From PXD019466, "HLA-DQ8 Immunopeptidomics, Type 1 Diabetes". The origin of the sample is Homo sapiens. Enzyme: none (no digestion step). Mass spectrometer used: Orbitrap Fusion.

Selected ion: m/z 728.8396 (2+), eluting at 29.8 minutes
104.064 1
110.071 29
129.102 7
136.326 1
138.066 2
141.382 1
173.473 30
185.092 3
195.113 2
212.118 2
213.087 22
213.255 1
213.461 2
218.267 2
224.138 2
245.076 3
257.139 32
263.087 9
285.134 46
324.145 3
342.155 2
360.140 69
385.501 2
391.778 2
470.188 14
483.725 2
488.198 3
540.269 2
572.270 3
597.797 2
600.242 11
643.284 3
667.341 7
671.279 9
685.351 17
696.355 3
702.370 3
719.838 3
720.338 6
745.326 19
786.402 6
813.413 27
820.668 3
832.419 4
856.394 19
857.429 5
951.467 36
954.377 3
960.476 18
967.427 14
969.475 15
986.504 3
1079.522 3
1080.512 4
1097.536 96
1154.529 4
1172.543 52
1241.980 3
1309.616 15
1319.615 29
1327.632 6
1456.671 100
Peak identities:
  263.087 y2 +DE
  360.140 y3 +P
  488.198 y4 +Q
  786.402 y7 +GKI
  857.429 y8 +A
  1172.543 y11 +GEE
  1319.615 y12 +F
  285.134 b2 +HF
  342.155 b3 +G
  600.242 b5 +EE
  671.279 b6 +A
  856.394 b8 +GK
  969.475 b9 +I
  1097.536 b10 +Q
  597.797 b11^2 +P
  1309.616 b12 +D
  245.076 y2-H2O
  470.188 y4-H2O
  1154.529 y11-H2O
  324.145 b3-H2O
  951.467 b9-H2O
  1079.522 b10-H2O
  1080.512 b10-NH3
  540.269 b10-H2O^2
  257.139 a2
  643.284 a6
  719.838 parent-H2O^2
  1456.671 parent
  185.092 int PD-CO
  213.087 int PD
  110.071 immonium H
Assignment: HFGEEAGKIQPDE (prob. 99%)
Mods: none
Protein match: Disheveled-associated activator of morphogenesis 1 (DAAM1, Q9Y4D1)
Protein positions: 959-971
Order taken from the database: G7-K8